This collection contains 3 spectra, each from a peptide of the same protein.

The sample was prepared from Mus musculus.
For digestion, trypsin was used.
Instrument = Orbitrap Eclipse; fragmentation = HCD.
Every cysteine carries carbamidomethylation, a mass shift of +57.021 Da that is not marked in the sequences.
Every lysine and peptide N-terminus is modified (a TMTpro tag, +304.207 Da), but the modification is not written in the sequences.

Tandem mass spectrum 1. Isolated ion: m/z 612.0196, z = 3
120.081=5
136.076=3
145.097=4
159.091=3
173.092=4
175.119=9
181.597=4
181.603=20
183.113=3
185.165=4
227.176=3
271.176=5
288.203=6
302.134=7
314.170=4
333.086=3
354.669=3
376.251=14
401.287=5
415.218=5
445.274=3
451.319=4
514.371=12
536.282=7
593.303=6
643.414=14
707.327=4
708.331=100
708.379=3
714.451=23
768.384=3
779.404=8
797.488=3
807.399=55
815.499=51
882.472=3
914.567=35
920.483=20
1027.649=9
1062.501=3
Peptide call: ACGDVLVTAELILR
Probability correct: 99%
Not ruled out: -
Assigned peaks: {"y1": 175.119, "y2": 288.203, "y3": 401.287, "y4": 514.371, "y5": 643.414, "y6": 714.451, "y7": 815.499, "y8": 914.567, "y9": 1027.649, "b1": 376.251, "b2": 536.282, "b3": 593.303, "b4": 708.331, "b5": 807.399, "b6": 920.483, "y2-NH3": 271.176, "y7-H2O": 797.488, "a5": 779.404, "int. TA-CO": 145.097, "int. TA": 173.092, "int. LI": 227.176, "int. TAE": 302.134, "int. AEL": 314.170, "int. CGD": 333.086, "int. TAEL": 415.218}

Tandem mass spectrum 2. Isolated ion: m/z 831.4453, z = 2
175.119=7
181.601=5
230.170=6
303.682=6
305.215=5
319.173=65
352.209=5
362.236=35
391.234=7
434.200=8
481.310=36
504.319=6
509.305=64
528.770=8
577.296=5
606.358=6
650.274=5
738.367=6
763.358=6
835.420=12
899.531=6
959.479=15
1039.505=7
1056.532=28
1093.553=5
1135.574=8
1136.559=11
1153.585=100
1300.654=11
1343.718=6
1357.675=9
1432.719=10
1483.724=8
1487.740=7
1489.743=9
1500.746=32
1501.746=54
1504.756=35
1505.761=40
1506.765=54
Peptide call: GFPPPVLSEDGSR
Probability correct: 99%
Not ruled out: -
Assigned peaks: {"y1": 175.119, "y3": 319.173, "y4": 434.200, "y6": 650.274, "y7": 763.358, "y9": 959.479, "y10": 1056.532, "y10++": 528.770, "y11": 1153.585, "y11++": 577.296, "y12": 1300.654, "b1": 362.236, "b2": 509.305, "b3": 606.358, "b6": 899.531, "b10": 1343.718, "y10-NH3": 1039.505, "y11-H2O": 1135.574, "y11-NH3": 1136.559, "a2": 481.310, "int. PPPV": 391.234, "int. PPPVL": 504.319, "whole tag": 305.215}

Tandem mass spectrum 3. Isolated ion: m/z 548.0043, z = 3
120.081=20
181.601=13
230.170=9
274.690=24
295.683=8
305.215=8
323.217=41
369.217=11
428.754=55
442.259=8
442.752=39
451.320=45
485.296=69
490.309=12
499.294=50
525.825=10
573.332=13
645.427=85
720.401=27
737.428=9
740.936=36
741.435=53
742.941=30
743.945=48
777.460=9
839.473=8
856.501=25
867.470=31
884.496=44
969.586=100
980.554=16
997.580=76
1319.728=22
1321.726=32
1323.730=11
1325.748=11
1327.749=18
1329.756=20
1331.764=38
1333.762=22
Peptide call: REFFLPPK
Probability correct: 99%
Not ruled out: -
Assigned peaks: {"y1": 451.320, "y2++": 274.690, "y3": 645.427, "y3++": 323.217, "b2++": 295.683, "b3": 737.428, "b3++": 369.217, "b4": 884.496, "b4++": 442.752, "b5": 997.580, "b5++": 499.294, "b2-NH3": 573.332, "b3-NH3": 720.401, "b4-NH3": 867.470, "b5-NH3": 980.554, "a4": 856.501, "a5": 969.586, "imm F": 120.081, "whole tag": 305.215}

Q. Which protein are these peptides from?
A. Myoferlin (Myof, Q69ZN7).